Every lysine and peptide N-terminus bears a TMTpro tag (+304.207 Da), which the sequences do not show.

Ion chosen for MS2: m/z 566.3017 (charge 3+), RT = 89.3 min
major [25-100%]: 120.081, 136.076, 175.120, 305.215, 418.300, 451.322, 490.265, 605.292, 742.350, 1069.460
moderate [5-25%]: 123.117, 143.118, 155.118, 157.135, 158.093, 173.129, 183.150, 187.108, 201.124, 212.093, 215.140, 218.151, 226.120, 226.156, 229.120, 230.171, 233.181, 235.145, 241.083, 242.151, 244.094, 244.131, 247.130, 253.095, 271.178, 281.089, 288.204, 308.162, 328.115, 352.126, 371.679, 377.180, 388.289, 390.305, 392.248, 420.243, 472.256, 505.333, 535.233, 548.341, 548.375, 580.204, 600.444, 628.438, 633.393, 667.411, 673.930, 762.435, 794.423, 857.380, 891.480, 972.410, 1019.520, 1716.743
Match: LPLPDDHDLSDR
Conf.: 99%
PTMs: only the fixed ones; Molecular formula: C67[13C]7H118N18[15N]2O25; Precursor error: +4.7 ppm; Bonds covered: 9 of 11; Residues whose order the peaks leave open: P2-L3, S10-D11
Peak annotations:
* 158.09 = y_1-NH3+
* 175.12 = y_1+
* 305.22 = intact tag
* 328.12 = internal PDD
* 371.68 = y_6++
* 377.18 = y_3+
* 390.31 = a_1+
* 418.30 = b_1+
* 472.26 = y_4-H2O+
* 490.27 = y_4+
* 535.23 = y_9++
* 580.20 = internal PDDHD
* 600.44 = a_3+
* 605.29 = y_5+
* 628.44 = b_3+
* 742.35 = y_6+
* 857.38 = y_7+
* 972.41 = y_8+
* 1069.46 = y_9+

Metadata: Species sampled: Mus musculus. The sample: run type: fraction series; material: hippocampus; fraction: 34. Proteins were proteolysed with trypsin. Acquisition details: instrument Orbitrap Exploris 480, fragmentation HCD.